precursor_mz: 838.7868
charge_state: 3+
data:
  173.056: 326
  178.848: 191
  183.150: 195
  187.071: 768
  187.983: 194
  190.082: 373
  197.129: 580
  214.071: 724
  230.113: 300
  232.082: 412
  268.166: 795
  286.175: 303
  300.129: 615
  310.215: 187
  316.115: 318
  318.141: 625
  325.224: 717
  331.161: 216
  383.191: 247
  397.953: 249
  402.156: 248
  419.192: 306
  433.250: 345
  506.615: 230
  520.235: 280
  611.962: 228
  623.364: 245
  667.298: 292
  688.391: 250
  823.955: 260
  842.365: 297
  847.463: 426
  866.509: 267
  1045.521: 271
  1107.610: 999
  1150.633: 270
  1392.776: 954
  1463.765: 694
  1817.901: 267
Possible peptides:
#1 VSVPVKPVNETIEALSIAFTTQGN (confidence 0.90)
Modifications: none; Elemental formula: C112H184N28O37; Monoisotopic mass: 2513.3377 Da; Precursor mass error: +0.3 ppm; Share of listed intensity explained: 44%; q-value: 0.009; From protein: DUF2911 domain-containing protein (SAMN05444388_11275, A0A1M5TY20); Residues: 144-167; Measured neutral mass: 2513.339 Da; Cleavage: one end was not made by the enzyme
Ion assignments: y2-NH3 (173.056); y2 (190.082); b3-H2O (268.166); b3 (286.175); y3-H2O (300.129); y3 (318.141); int. PVK (325.224); int. TTQ (331.161); y4-NH3 (402.156); y4 (419.192); y5 (520.235); b12-H2O++ (623.364); y6 (667.298); b16-NH3++ (823.955); b11 (1150.633); b13 (1392.776)

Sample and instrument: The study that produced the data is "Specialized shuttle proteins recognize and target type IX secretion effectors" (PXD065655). The sample was prepared from Flavobacterium johnsoniae. Sample conditions: strain: CJ1827 (streptomycin-resistant derivative of ATCC 17061); material: cell lysate; medium: Casitone Yeast Extract (CYE); extract: anti-GFP co-immunoprecipitation after DSSO cross-linking. Peptides were generated by digestion with trypsin. Acquisition was done on Q Exactive Plus. These are deconvoluted peaks, so an ion of higher charge, the precursor included, can appear at its 1+ m/z.